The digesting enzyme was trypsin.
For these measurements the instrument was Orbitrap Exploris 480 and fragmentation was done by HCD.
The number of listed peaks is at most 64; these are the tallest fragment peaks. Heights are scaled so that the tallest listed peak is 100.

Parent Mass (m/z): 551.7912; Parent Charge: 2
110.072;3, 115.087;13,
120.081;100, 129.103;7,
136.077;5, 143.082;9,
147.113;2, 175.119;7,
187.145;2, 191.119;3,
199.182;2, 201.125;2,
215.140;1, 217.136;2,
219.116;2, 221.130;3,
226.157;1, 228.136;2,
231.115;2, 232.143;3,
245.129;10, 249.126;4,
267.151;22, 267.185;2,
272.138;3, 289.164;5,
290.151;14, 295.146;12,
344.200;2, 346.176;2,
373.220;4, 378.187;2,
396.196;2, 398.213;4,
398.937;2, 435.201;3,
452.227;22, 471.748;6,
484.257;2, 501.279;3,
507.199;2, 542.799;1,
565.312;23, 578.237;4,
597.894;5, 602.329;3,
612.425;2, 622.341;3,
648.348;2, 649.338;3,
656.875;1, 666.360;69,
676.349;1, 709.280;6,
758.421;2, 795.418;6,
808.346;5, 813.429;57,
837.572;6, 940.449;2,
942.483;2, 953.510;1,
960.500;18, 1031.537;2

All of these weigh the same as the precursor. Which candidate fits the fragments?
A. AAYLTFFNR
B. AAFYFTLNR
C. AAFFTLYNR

Option C: AAFFTLYNR. Matched b and y ion counts: 5 for A, 7 for B and 10 for C.

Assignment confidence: 99%
Peak identities:
y1: 175.119
y2: 289.164
y3: 452.227
y4: 565.312
y5: 666.360
y6: 813.429
y7: 960.500
y8: 1031.537
b2: 143.082
b3: 290.151
y3-NH3: 435.201
y5-H2O: 648.348
y5-NH3: 649.338
y6-H2O: 795.418
y6-H2O++: 398.213
y7-H2O: 942.483
y7-H2O++: 471.748
b3-H2O: 272.138
a2: 115.087
internal TL-CO: 187.145
internal AF-CO: 191.119
internal TL: 215.140
internal AF: 219.116
internal FT-CO: 221.130
internal FT-H2O: 231.115
internal FT: 249.126
internal FF-CO: 267.151
internal FF: 295.146
internal FFT: 396.196
F immonium: 120.081
Y immonium: 136.077
Probable co-eluting peptide: GKYTVEFDLTQPTR, charge 3, m/z 552.29; its peaks: y3 373.220, y4 501.279, y5 602.329, b8 940.449